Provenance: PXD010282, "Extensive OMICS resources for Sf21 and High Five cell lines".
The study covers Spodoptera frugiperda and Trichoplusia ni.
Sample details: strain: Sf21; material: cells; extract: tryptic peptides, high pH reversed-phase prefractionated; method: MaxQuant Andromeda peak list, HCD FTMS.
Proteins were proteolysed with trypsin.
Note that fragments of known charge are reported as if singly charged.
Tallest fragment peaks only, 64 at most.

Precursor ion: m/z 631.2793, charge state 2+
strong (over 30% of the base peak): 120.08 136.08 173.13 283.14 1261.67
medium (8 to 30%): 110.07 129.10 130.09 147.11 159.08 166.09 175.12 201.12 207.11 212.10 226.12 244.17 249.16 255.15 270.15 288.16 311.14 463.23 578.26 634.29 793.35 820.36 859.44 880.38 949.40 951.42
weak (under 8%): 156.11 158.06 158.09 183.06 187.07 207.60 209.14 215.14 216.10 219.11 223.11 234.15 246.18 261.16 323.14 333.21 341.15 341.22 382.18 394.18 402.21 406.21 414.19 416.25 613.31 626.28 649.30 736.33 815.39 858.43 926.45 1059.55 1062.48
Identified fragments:
- y1+, 147.11
- y2+, 246.18
- y3+, 406.21
- y4+, 463.23
- y5+, 578.26
- y6+, 649.30
- y7+, 736.33
- y8+, 793.35
- y9+, 880.38
- y10+, 951.42
- b2+, 311.14
- b3+, 382.18
- y1-H2O+, 129.10
- y1-NH3+, 130.09
- a2+, 283.14
- internal AS, 159.08
- internal AD, 187.07
- internal ASG, 216.10
- internal FA, 219.11
- F immonium, 120.08
- Y immonium, 136.08
Assignment: YFASGSADGC(cam)VK (prob. 99%)
Monoisotopic mass: 1260.5445 Da | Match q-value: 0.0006 | From protein: Cleavage stimulation factor 50 kDa subunit (LOC118278537, A0A9R0E576) | Protein's organism: Spodoptera frugiperda | Neutral mass: 1260.544 Da | Stretches of unproven order: Y1-F2